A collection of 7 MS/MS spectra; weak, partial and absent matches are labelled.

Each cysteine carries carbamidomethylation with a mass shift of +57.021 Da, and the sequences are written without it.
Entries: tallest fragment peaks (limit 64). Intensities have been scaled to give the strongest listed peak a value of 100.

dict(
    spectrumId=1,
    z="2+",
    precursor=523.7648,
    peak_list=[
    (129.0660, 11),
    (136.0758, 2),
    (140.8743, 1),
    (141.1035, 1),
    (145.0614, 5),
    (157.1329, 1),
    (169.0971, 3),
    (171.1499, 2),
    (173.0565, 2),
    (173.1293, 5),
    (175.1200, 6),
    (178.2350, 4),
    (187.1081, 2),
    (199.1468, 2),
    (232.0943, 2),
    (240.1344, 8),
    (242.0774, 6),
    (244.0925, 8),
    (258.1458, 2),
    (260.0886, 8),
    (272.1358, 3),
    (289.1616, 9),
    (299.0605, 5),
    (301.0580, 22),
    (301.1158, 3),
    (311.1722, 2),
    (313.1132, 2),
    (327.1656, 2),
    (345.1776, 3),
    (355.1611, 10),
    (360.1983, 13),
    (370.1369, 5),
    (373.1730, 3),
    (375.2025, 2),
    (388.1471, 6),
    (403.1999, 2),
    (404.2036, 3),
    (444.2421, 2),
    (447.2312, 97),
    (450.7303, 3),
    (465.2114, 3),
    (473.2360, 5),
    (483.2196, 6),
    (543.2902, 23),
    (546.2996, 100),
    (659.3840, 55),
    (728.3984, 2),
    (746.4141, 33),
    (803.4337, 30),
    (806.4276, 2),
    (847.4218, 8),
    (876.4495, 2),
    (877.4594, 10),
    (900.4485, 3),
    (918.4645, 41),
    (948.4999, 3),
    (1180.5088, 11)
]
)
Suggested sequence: GAN(+0.98)GSLVSAGGR
Certainty: firm, 99%
Annotation: [(129.0660, "b(2)"), (145.0614, "internal-GS"), (169.0971, "internal-VS-H2O"), (173.0565, "internal-N(+0.98)G"), (175.1200, "y(1)"), (187.1081, "internal-VS"), (240.1344, "internal-GSL-H2O"), (242.0774, "internal-N(+0.98)GS-H2O"), (244.0925, "b(3)"), (258.1458, "internal-GSL"), (260.0886, "internal-N(+0.98)GS"), (272.1358, "y(3)-NH3"), (289.1616, "y(3)"), (301.1158, "b(4)"), (360.1983, "y(4)"), (370.1369, "b(5)-H2O"), (373.1730, "internal-N(+0.98)GSL"), (388.1471, "b(5)"), (447.2312, "y(5)"), (450.7303, "y(10)-H2O 2+"), (483.2196, "b(6)-H2O"), (546.2996, "y(6)"), (659.3840, "y(7)"), (728.3984, "y(8)-H2O"), (746.4141, "y(8)"), (803.4337, "y(9)"), (900.4485, "y(10)-H2O"), (918.4645, "y(10)")]

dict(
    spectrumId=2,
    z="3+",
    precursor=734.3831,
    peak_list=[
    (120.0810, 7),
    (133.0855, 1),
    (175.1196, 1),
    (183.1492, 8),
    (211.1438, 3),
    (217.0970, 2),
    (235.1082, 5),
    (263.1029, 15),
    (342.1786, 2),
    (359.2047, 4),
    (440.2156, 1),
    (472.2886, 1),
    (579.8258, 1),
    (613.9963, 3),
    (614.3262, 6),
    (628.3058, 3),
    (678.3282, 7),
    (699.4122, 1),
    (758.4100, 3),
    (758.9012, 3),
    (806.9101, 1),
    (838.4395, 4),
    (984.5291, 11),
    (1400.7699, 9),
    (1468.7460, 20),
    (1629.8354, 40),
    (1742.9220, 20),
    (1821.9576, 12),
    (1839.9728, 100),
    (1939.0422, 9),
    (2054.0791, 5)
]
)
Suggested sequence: FDVPINDIERW(+15.99)TNLLPSR
Certainty: fair, 70%
Annotation: [(120.0810, "imm F"), (175.1196, "y(1)"), (183.1492, "internal-PI-CO"), (211.1438, "internal-PI"), (235.1082, "a(2)"), (263.1029, "b(2)"), (342.1786, "y(3)-NH3"), (359.2047, "y(3)"), (440.2156, "internal-PIND"), (472.2886, "y(4)"), (579.8258, "y(9) 2+"), (613.9963, "y(15) 3+"), (614.3262, "y(15) 3+ isotope"), (699.4122, "y(6)"), (806.9101, "y(13)-NH3 2+"), (984.5291, "y(8)-H2O"), (1400.7699, "y(11)"), (1629.8354, "y(13)"), (1742.9220, "y(14)"), (1821.9576, "y(15)-H2O"), (1839.9728, "y(15)"), (1939.0422, "y(16)"), (2054.0791, "y(17)")]

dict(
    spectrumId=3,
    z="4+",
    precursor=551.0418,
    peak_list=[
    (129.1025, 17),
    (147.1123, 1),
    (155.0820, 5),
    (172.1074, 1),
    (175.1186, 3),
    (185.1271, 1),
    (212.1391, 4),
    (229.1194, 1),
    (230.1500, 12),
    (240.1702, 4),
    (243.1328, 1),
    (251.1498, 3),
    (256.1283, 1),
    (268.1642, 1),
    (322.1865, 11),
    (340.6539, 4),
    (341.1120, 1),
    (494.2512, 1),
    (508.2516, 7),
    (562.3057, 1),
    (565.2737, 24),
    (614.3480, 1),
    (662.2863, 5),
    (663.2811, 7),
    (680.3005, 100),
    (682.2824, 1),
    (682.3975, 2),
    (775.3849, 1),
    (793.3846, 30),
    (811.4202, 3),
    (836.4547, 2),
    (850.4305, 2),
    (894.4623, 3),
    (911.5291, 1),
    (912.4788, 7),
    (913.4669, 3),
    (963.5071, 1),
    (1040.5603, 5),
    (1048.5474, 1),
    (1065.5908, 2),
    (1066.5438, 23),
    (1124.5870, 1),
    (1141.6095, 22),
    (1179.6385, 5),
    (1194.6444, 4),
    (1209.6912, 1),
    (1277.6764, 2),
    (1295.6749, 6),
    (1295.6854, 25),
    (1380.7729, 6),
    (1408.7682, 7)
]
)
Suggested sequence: TKPDKVEIETPGILN(+0.98)GGEFR
Certainty: firm, 98%
Annotation: [(155.0820, "internal-PG"), (175.1186, "y(1)"), (212.1391, "b(2)-H2O"), (229.1194, "internal-VE"), (230.1500, "b(2)"), (243.1328, "internal-EI"), (256.1283, "internal-TPG"), (268.1642, "internal-PGI"), (322.1865, "y(2)"), (340.6539, "y(6) 2+"), (508.2516, "y(4)"), (562.3057, "b(10)-H2O 2+"), (565.2737, "y(5)"), (662.2863, "y(6)-H2O"), (680.3005, "y(6)"), (793.3846, "y(7)"), (911.5291, "b(8)"), (1040.5603, "b(9)"), (1124.5870, "b(10)-NH3"), (1141.6095, "b(10)"), (1277.6764, "b(12)-H2O"), (1295.6854, "b(12)"), (1380.7729, "a(13)"), (1408.7682, "b(13)")]

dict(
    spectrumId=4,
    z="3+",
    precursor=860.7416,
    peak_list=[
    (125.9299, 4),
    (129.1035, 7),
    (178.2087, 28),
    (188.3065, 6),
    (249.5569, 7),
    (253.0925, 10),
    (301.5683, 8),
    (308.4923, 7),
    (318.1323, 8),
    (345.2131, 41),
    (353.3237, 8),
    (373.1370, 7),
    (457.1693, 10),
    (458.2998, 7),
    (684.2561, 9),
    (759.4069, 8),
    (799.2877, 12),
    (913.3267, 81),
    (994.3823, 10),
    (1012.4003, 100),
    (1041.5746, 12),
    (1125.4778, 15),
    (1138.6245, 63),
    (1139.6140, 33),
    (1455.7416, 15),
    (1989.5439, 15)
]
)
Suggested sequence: DHSETNN(+0.98)NVLSETPSFTFTLPTK
Certainty: tentative, 55%
Other contenders: DHSETN(+0.98)NNVLSETPSFTFTLPTK [speculative, 15%]; DHSETNNN(+0.98)VLSETPSFTFTLPTK [speculative, 15%]
Too few site-determining ions to place the modification firmly.
Annotation under the best match: [(129.1035, "y(1)-H2O"), (253.0925, "b(2)"), (318.1323, "internal-SET"), (345.2131, "y(3)"), (457.1693, "b(8) 2+"), (458.2998, "y(4)"), (684.2561, "b(6)"), (799.2877, "b(7)"), (913.3267, "b(8)"), (994.3823, "b(9)-H2O"), (1012.4003, "b(9)"), (1041.5746, "y(9)"), (1125.4778, "b(10)"), (1138.6245, "y(10)"), (1455.7416, "y(13)")]

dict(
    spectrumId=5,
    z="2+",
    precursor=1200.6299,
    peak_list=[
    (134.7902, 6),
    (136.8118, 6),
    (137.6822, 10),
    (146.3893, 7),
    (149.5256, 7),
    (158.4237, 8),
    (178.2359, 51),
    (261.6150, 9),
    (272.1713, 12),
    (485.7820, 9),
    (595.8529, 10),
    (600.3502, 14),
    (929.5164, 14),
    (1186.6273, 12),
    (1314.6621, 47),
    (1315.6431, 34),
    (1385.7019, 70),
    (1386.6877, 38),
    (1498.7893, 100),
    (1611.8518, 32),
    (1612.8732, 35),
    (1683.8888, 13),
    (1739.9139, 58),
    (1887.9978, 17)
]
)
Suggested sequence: LPTSNFGALLAEQQLSEVQTPR with an M+1 precursor
Certainty: good, 85%
Annotation: [(272.1713, "y(2)"), (600.3502, "y(5)"), (929.5164, "y(8)"), (1314.6621, "y(11)"), (1385.7019, "y(12)"), (1498.7893, "y(13)"), (1611.8518, "y(14)"), (1739.9139, "y(16)")]

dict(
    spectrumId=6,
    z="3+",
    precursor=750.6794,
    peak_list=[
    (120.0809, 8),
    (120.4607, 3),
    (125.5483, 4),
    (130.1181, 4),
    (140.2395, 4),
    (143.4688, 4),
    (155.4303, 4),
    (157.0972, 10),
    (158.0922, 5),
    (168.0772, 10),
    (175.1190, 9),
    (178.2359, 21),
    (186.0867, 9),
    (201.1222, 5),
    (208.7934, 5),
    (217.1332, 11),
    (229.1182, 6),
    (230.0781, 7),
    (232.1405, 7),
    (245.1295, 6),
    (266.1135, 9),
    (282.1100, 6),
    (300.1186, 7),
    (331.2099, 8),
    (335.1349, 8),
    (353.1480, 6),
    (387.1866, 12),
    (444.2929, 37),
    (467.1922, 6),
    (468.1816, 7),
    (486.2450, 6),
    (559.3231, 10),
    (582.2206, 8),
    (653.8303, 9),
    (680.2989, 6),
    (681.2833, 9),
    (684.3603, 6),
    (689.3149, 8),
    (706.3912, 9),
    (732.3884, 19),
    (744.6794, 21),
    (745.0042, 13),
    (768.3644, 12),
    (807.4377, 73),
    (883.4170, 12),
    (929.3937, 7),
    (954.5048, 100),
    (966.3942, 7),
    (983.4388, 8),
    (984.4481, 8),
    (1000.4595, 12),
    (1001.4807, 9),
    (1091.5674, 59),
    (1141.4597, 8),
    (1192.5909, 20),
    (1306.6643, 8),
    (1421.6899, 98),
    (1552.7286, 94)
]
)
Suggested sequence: QGPSDNVMN(+0.98)NTHFTFDLVGR
Certainty: firm, 98%
Annotation: [(120.0809, "imm F"), (157.0972, "internal-VG"), (158.0922, "a(2)"), (168.0772, "b(2)-H2O"), (175.1190, "y(1)"), (186.0867, "b(2)"), (201.1222, "internal-DL-CO"), (229.1182, "internal-DL"), (230.0781, "internal-DN"), (232.1405, "y(2)"), (266.1135, "b(3)-NH3"), (282.1100, "internal-PSD-H2O"), (300.1186, "internal-PSD"), (331.2099, "y(3)"), (353.1480, "b(4)-NH3"), (444.2929, "y(4)"), (467.1922, "b(5)-H2O"), (468.1816, "b(5)-NH3"), (559.3231, "y(5)"), (582.2206, "b(6)-NH3"), (653.8303, "y(11) 2+"), (680.2989, "b(7)-H2O"), (681.2833, "b(7)-NH3"), (706.3912, "y(6)"), (744.6794, "prec-H2O 3+"), (745.0042, "prec-NH3 3+"), (768.3644, "y(13)-NH3 2+"), (807.4377, "y(7)"), (883.4170, "y(15) 2+"), (954.5048, "y(8)"), (984.4481, "y(17) 2+"), (1091.5674, "y(9)"), (1141.4597, "b(11)-H2O"), (1192.5909, "y(10)"), (1306.6643, "y(11)"), (1421.6899, "y(12)"), (1552.7286, "y(13)")]

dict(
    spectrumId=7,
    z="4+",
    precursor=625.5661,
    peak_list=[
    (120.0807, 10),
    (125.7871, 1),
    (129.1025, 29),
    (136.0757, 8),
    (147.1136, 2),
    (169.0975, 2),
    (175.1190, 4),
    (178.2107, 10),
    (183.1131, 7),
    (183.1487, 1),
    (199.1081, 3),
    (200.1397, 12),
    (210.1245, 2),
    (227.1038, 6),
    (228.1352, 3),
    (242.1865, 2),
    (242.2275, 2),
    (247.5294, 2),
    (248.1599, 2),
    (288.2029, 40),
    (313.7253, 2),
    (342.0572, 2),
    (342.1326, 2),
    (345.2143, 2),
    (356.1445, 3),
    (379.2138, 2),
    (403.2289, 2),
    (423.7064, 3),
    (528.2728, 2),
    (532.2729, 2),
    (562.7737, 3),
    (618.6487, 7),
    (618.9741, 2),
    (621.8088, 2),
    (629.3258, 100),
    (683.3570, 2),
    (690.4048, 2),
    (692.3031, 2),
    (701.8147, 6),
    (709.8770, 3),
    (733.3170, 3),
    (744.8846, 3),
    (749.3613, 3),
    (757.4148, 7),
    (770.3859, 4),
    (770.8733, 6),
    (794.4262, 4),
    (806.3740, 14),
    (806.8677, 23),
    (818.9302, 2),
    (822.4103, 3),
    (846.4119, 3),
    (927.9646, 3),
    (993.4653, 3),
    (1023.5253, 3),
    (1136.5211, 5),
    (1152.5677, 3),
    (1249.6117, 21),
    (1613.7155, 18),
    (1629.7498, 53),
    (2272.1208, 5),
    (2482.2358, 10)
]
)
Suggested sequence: QVYDSGTIFAPAILDIKPEDLR with a calcium ion in place of two protons (+37.947 Da); the site is not settled
Certainty: tentative, 40%
Annotation: [(120.0807, "imm F"), (136.0757, "imm Y"), (169.0975, "internal-AP"), (175.1190, "y(1)"), (199.1081, "internal-PE-CO"), (200.1397, "a(2)"), (210.1245, "b(2)-H2O"), (227.1038, "internal-PE"), (228.1352, "b(2)"), (242.1865, "internal-IK"), (288.2029, "y(2)"), (342.1326, "internal-PED"), (379.2138, "y(6) 2+"), (403.2289, "y(3)"), (532.2729, "y(4)"), (629.3258, "y(5)"), (733.3170, "b(7)-H2O"), (744.8846, "y(13) 2+"), (757.4148, "y(6)"), (993.4653, "b(9)-H2O"), (1629.7498, "b(15)"), (2272.1208, "y(20)")]

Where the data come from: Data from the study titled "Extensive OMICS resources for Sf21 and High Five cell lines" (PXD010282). Species in the dataset: Spodoptera frugiperda and Trichoplusia ni. The digesting enzyme was trypsin. Fragment m/z values are singly charged equivalents where a charge could be assigned, and as recorded otherwise.